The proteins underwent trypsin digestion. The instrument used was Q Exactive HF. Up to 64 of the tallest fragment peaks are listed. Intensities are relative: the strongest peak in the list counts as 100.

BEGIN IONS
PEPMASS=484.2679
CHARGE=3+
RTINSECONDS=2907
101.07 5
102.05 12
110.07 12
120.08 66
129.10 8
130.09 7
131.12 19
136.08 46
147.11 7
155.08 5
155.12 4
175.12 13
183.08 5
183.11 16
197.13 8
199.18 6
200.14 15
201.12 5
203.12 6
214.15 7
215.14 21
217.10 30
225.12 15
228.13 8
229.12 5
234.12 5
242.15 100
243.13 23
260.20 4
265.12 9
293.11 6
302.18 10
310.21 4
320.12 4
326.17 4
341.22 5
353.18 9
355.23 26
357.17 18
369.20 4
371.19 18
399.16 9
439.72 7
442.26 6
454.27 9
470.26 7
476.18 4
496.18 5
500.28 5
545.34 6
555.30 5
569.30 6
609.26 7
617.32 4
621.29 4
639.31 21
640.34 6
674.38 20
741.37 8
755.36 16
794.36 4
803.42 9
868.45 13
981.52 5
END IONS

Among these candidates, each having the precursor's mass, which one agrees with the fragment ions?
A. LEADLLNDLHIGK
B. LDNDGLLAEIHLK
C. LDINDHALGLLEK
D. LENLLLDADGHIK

Candidate D. How many b and y ions match? 3 for A, 4 for B, 3 for C and 11 for D.

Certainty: high, 99%
Interpreted peaks: b2 243.13, a2 215.14, b3 357.17, y7 755.36, b2-H2O 225.12, y8 868.45, immonium H 110.07, immonium E 102.05, y4 454.27, y1-H2O 129.10, y1 147.11, y1-NH3 130.09, b4 470.26, y6 640.34, y5 569.30, a4 442.26, y9 981.52, int NLL 341.22, y2 260.20